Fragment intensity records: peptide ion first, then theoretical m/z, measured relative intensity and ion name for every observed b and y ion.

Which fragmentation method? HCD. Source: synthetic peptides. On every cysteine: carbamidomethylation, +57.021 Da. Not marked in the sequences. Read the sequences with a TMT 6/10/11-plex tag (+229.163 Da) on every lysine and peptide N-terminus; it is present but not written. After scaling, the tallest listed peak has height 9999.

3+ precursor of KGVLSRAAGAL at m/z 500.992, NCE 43
mz 132.102, I 9999, ion y1;
mz 203.139, I 4250, ion y2;
mz 260.160, I 500, ion y3;
mz 294.218, I 2749, ion b1(2+);
mz 322.728, I 3249, ion b2(2+);
mz 331.198, I 250, ion y4;
mz 372.263, I 8998, ion b3(2+);
mz 428.805, I 9247, ion b4(2+);
mz 472.321, I 6000, ion b5(2+);
mz 550.371, I 750, ion b6(2+);
mz 558.336, I 500, ion y6;
mz 621.408, I 500, ion b8(2+);
mz 644.450, I 250, ion b2;
mz 645.368, I 3501, ion y7;
mz 649.919, I 1250, ion b9(2+);
mz 685.438, I 250, ion b10(2+);
mz 743.518, I 500, ion b3;
mz 758.452, I 2749, ion y8;
mz 856.602, I 500, ion b4;
mz 857.520, I 750, ion y9;
mz 914.542, I 4751, ion y10;
mz 943.634, I 250, ion b5

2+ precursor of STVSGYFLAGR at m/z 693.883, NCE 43
mz 175.119, I 9999, ion y1;
mz 232.140, I 2500, ion y2;
mz 303.178, I 2700, ion y3;
mz 317.202, I 5297, ion b1;
mz 416.262, I 1700, ion y4;
mz 418.250, I 5497, ion b2;
mz 517.318, I 2800, ion b3;
mz 563.330, I 1000, ion y5;
mz 604.350, I 1899, ion b4;
mz 661.372, I 7797, ion b5;
mz 726.393, I 500, ion y6;
mz 783.415, I 1200, ion y7;
mz 824.435, I 7402, ion b6;
mz 870.447, I 1800, ion y8;
mz 969.515, I 1000, ion y9;
mz 971.504, I 2800, ion b7;
mz 1070.563, I 1200, ion y10;
mz 1084.588, I 500, ion b8;
mz 1155.625, I 200, ion b9;
mz 1212.646, I 800, ion b10

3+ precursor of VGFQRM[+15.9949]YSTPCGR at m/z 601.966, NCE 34
mz 175.119, I 5497, ion y1;
mz 232.140, I 1875, ion y2;
mz 245.116, I 1875, ion y4(2+);
mz 295.639, I 625, ion y5(2+);
mz 329.239, I 3125, ion b1;
mz 386.260, I 2500, ion b2;
mz 392.171, I 500, ion y3;
mz 409.248, I 8500, ion b5(2+);
mz 482.765, I 1125, ion b6(2+);
mz 489.224, I 9999, ion y4;
mz 533.328, I 5375, ion b3;
mz 564.297, I 1500, ion b7(2+);
mz 590.271, I 4624, ion y5;
mz 607.813, I 1250, ion b8(2+);
mz 658.337, I 3874, ion b9(2+);
mz 661.387, I 2876, ion b4;
mz 677.304, I 6249, ion y6;
mz 738.330, I 1875, ion y12(2+);
mz 786.879, I 1000, ion b11(2+);
mz 815.389, I 1125, ion b12(2+);
mz 840.367, I 3750, ion y7;
mz 987.402, I 875, ion y8

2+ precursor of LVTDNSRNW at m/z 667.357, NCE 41
mz 205.097, I 600, ion y1;
mz 319.140, I 900, ion y2;
mz 343.254, I 7797, ion b1;
mz 442.323, I 5200, ion b2;
mz 475.241, I 700, ion y3;
mz 508.290, I 1800, ion b7(2+);
mz 543.370, I 2300, ion b3;
mz 562.273, I 1000, ion y4;
mz 565.312, I 900, ion b8(2+);
mz 658.397, I 9999, ion b4;
mz 676.316, I 8100, ion y5;
mz 772.440, I 3401, ion b5;
mz 791.343, I 800, ion y6;
mz 859.472, I 2300, ion b6;
mz 892.391, I 1700, ion y7;
mz 991.459, I 3501, ion y8

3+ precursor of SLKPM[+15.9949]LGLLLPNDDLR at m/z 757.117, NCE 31
mz 175.119, I 1800, ion y1;
mz 288.203, I 9999, ion y2;
mz 317.202, I 600, ion b1;
mz 365.180, I 700, ion y6(2+);
mz 394.276, I 3999, ion b3(2+);
mz 403.230, I 3300, ion y3;
mz 421.722, I 200, ion y7(2+);
mz 430.286, I 500, ion b2;
mz 442.802, I 100, ion b4(2+);
mz 516.320, I 1300, ion b5(2+);
mz 518.257, I 300, ion y4;
mz 572.862, I 1600, ion b6(2+);
mz 601.373, I 1800, ion b7(2+);
mz 632.300, I 200, ion y5;
mz 657.915, I 4199, ion b8(2+);
mz 714.457, I 7201, ion b9(2+);
mz 729.353, I 6899, ion y6;
mz 741.903, I 400, ion y13(2+);
mz 770.999, I 7699, ion b10(2+);
mz 787.544, I 1300, ion b3;
mz 842.437, I 2700, ion y7;
mz 876.547, I 200, ion b12(2+);
mz 920.532, I 400, ion y14(2+);
mz 934.060, I 1500, ion b13(2+);
mz 955.521, I 2400, ion y8;
mz 977.074, I 400, ion y15(2+);
mz 991.573, I 4299, ion b14(2+);
mz 1048.115, I 700, ion b15(2+);
mz 1068.605, I 800, ion y9;
mz 1125.626, I 1899, ion y10;
mz 1238.710, I 600, ion y11;
mz 1314.822, I 100, ion b8;
mz 1427.906, I 300, ion b9;
mz 1482.798, I 800, ion y13;
mz 1540.990, I 400, ion b10

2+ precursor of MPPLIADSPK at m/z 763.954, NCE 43
mz 361.211, I 9799, ion b1;
mz 376.276, I 5497, ion y1;
mz 458.263, I 1400, ion b2;
mz 473.328, I 9999, ion y2;
mz 535.326, I 400, ion y8(2+);
mz 555.316, I 100, ion b3;
mz 560.361, I 9101, ion y3;
mz 583.853, I 1700, ion y9(2+);
mz 668.400, I 1200, ion b4;
mz 675.387, I 1999, ion y4;
mz 746.425, I 3401, ion y5;
mz 781.484, I 300, ion b5;
mz 852.521, I 100, ion b6;
mz 859.509, I 1600, ion y6;
mz 967.548, I 500, ion b7;
mz 972.593, I 600, ion y7;
mz 1069.646, I 900, ion y8;
mz 1166.698, I 1200, ion y9

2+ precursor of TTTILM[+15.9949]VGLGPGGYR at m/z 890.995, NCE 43
mz 175.119, I 5800, ion y1;
mz 331.218, I 6401, ion b1;
mz 338.182, I 800, ion y2;
mz 395.204, I 500, ion y3;
mz 432.266, I 4399, ion b2;
mz 452.225, I 400, ion y4;
mz 533.313, I 9999, ion b3;
mz 549.278, I 2199, ion y5;
mz 606.299, I 3401, ion y6;
mz 646.397, I 5800, ion b4;
mz 719.383, I 1500, ion y7;
mz 759.481, I 4099, ion b5;
mz 776.405, I 2099, ion y8;
mz 875.473, I 1800, ion y9;
mz 906.517, I 500, ion b6;
mz 1386.786, I 700, ion b12;
mz 1443.808, I 300, ion b13

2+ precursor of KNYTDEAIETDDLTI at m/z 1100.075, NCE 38
mz 132.102, I 100, ion y1;
mz 233.150, I 800, ion y2;
mz 587.428, I 800, ion b1;
mz 640.848, I 9999, ion b7(2+);
mz 697.390, I 3999, ion b8(2+);
mz 701.471, I 500, ion b2;
mz 761.911, I 3798, ion b9(2+);
mz 812.435, I 600, ion b10(2+);
mz 864.534, I 400, ion b3;
mz 869.949, I 1300, ion b11(2+);
mz 927.462, I 4699, ion b12(2+);
mz 965.582, I 200, ion b4;
mz 984.004, I 100, ion b13(2+);
mz 1080.609, I 1500, ion b5;
mz 1209.652, I 1300, ion b6;
mz 1280.689, I 1600, ion b7;
mz 1393.773, I 600, ion b8;
mz 1522.815, I 400, ion b9

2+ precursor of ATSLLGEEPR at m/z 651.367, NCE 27
mz 175.119, I 500, ion y1;
mz 272.172, I 9999, ion y2;
mz 301.207, I 1000, ion b1;
mz 401.214, I 1200, ion y3;
mz 402.255, I 300, ion b2;
mz 489.287, I 300, ion b3;
mz 587.278, I 400, ion y5;
mz 602.371, I 800, ion b4;
mz 700.362, I 300, ion y6;
mz 715.455, I 1100, ion b5;
mz 772.477, I 500, ion b6;
mz 900.479, I 300, ion y8;
mz 901.519, I 1700, ion b7;
mz 1001.526, I 600, ion y9;
mz 1030.562, I 3701, ion b8

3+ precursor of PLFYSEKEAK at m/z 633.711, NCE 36
mz 327.223, I 500, ion b1;
mz 376.276, I 5297, ion y1;
mz 440.307, I 6801, ion b2;
mz 447.313, I 6699, ion y2;
mz 467.310, I 7001, ion y4(2+);
mz 531.832, I 1400, ion y5(2+);
mz 575.348, I 5297, ion y6(2+);
mz 576.355, I 4099, ion y3;
mz 587.375, I 5698, ion b3;
mz 656.879, I 7001, ion y7(2+);
mz 662.389, I 2199, ion b7(2+);
mz 726.911, I 4199, ion b8(2+);
mz 730.414, I 9999, ion y8(2+);
mz 750.439, I 3000, ion b4;
mz 762.429, I 2099, ion b9(2+);
mz 786.956, I 3798, ion y9(2+);
mz 837.471, I 1600, ion b5;
mz 933.613, I 1300, ion y4;
mz 966.513, I 2700, ion b6;
mz 1062.656, I 800, ion y5;
mz 1149.688, I 2700, ion y6;
mz 1312.751, I 2199, ion y7;
mz 1459.820, I 800, ion y8;
mz 1572.904, I 600, ion y9

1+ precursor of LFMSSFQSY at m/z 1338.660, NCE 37
mz 182.081, I 300, ion y1;
mz 343.254, I 9501, ion b1;
mz 490.323, I 9999, ion b2;
mz 621.363, I 5800, ion b3;
mz 708.395, I 5200, ion b4;
mz 795.427, I 4199, ion b5;
mz 942.496, I 1200, ion b6;
mz 1070.554, I 900, ion b7;
mz 1157.586, I 100, ion b8

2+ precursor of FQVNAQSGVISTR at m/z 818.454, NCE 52
mz 175.119, I 5200, ion y1;
mz 276.167, I 800, ion y2;
mz 363.199, I 600, ion y3;
mz 377.239, I 8500, ion b1;
mz 476.283, I 400, ion y4;
mz 505.297, I 9999, ion b2;
mz 604.366, I 3000, ion b3;
mz 632.373, I 300, ion y6;
mz 718.409, I 3601, ion b4;
mz 719.405, I 1400, ion y7;
mz 789.446, I 1000, ion b5;
mz 847.463, I 100, ion y8;
mz 917.504, I 400, ion b6;
mz 918.500, I 200, ion y9;
mz 1004.536, I 200, ion b7;
mz 1061.558, I 100, ion b8

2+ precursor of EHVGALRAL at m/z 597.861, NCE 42
mz 132.102, I 928, ion y1;
mz 203.139, I 825, ion y2;
mz 326.684, I 9999, ion b4(2+);
mz 359.213, I 8144, ion b1;
mz 362.203, I 8866, ion b5(2+);
mz 418.745, I 1443, ion b6(2+);
mz 472.324, I 619, ion y4;
mz 496.272, I 9276, ion b2;
mz 496.796, I 3401, ion b7(2+);
mz 532.314, I 309, ion b8(2+);
mz 543.361, I 619, ion y5;
mz 595.340, I 2680, ion b3;
mz 600.383, I 4846, ion y6;
mz 652.362, I 2885, ion b4;
mz 699.451, I 2885, ion y7;
mz 723.399, I 4226, ion b5;
mz 836.510, I 5873, ion y8